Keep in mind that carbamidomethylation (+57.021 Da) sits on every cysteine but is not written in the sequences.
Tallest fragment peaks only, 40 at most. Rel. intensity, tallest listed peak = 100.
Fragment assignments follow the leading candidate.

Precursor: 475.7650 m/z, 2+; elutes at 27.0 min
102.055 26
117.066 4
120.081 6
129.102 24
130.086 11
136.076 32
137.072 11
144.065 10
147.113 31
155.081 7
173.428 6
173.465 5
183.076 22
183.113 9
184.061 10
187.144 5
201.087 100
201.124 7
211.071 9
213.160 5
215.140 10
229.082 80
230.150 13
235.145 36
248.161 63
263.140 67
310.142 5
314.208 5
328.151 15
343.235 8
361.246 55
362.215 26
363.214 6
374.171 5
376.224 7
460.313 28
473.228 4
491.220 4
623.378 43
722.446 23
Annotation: 147.11 y(1); 248.16 y(2); 361.25 y(3); 460.31 y(4); 623.38 y(5); 722.45 y(6); 229.08 b(2); 328.15 b(3); 491.22 b(4); 129.10 y(1)-H2O; 130.09 y(1)-NH3; 230.15 y(2)-H2O; 343.24 y(3)-H2O; 211.07 b(2)-H2O; 310.14 b(3)-H2O; 201.09 a(2); 187.14 internal LT-CO; 213.16 internal VL; 215.14 internal LT; 235.15 internal VY-CO; 263.14 internal VY; 314.21 internal VLT; 376.22 internal YVL; 102.06 E immonium; 136.08 Y immonium
Best hit: (ac)-GEVYVLTK - 85%
Mods: acetylation on the N-terminus
Elemental formula: C44H71N9O14
Explained intensity: 84%
Bonds covered: 6 of 7
Species: Fusobacterium nucleatum
Precursor neutral mass: 949.515 Da

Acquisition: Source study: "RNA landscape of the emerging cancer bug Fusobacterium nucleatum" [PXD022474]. The analysed material came from Fusobacterium nucleatum subsp. nucleatum ATCC 23726. Conditions of this sample: strain: ATCC 23726. The enzyme used for digestion was trypsin. The spectra come from Orbitrap Fusion, and fragmentation was by HCD.